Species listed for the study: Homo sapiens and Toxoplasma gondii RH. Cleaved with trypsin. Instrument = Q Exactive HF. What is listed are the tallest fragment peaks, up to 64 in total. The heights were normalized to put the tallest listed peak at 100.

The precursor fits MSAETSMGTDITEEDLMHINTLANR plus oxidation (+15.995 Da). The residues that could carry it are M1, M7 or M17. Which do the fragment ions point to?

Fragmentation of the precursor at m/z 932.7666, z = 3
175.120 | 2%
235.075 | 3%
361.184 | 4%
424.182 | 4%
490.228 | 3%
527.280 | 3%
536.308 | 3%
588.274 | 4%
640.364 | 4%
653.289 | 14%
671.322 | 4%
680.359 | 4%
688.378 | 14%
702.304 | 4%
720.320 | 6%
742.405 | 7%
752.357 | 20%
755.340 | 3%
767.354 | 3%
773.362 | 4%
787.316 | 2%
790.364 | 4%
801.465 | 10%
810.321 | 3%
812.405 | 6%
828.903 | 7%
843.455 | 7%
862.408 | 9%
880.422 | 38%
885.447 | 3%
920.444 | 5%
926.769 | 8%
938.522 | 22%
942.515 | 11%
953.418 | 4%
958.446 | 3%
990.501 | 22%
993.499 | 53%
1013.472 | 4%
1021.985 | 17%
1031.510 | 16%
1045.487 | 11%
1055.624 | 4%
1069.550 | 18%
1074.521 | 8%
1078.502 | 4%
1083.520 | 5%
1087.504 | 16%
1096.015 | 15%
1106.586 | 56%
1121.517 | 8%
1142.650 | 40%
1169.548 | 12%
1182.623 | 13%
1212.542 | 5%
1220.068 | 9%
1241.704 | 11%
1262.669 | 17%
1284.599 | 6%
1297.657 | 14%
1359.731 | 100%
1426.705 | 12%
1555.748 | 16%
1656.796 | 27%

M1 bears the modification, and the peptide is M[Oxidation]SAETSMGTDITEEDLMHINTLANR. M1 accounts for b2 at 235.075 and y19^2 at 1087.504, which M7 cannot do. M1 fits y17^2 at 993.499, y9 at 1069.550 and y14 at 1656.796; the alternative, M17, fails to.

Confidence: 90%
Fragment annotation:
  175.120 y1
  688.378 y6
  801.465 y7
  938.522 y8
  1069.550 y9
  1182.623 y10
  1297.657 y11
  1426.705 y12
  1555.748 y13
  1656.796 y14
  828.903 y14^2
  885.447 y15^2
  993.499 y17^2
  1021.985 y18^2
  1087.504 y19^2
  235.075 b2
  1013.472 y18-NH3^2
  1078.502 y19-H2O^2
  926.769 precursor-H2O^3